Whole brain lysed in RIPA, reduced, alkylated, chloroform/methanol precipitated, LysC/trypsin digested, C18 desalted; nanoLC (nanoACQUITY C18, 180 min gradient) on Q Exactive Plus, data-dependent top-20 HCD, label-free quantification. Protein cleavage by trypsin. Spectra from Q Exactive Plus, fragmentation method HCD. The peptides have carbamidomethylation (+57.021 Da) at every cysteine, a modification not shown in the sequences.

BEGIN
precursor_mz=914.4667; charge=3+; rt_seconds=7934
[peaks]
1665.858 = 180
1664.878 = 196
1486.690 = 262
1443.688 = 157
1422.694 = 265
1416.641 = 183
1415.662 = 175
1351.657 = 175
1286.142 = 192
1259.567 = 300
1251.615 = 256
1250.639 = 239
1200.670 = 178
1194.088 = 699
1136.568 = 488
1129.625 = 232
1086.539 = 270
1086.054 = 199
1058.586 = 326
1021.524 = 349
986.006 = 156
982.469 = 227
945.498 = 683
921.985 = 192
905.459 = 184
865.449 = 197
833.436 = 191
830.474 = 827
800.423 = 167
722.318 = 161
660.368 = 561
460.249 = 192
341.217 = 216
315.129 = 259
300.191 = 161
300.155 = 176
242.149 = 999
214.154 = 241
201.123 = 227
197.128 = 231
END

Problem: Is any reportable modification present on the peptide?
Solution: Modifications to report: none.

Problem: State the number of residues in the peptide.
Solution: The peptide has 26 residues.

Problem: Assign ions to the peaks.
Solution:
460.249	y4
660.368	y6 +TV
830.474	y8 +GI
945.498	y9 +D
1058.586	y10 +L
1129.625	y11 +A
1200.670	y12 +A
800.423	y15++ +RQD
986.006	y18++ +ELE
1021.524	y19++ +A
1086.054	y20++ +E
1136.568	y21++ +T
1194.088	y22++ +D
1250.639	y23++ +L
1286.142	y24++ +A
242.149	b3 +GLA
214.154	a3
201.123	internal TV
300.155	internal ALD
315.129	internal QDA

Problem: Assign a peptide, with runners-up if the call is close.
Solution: GLALDTEAELERQDAALDGITVAVDR - 99%

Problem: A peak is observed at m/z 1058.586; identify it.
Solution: m/z: 1058.586 | Ion: y10 | Description: the last 10 residues (LDGITVAVDR), charge 1+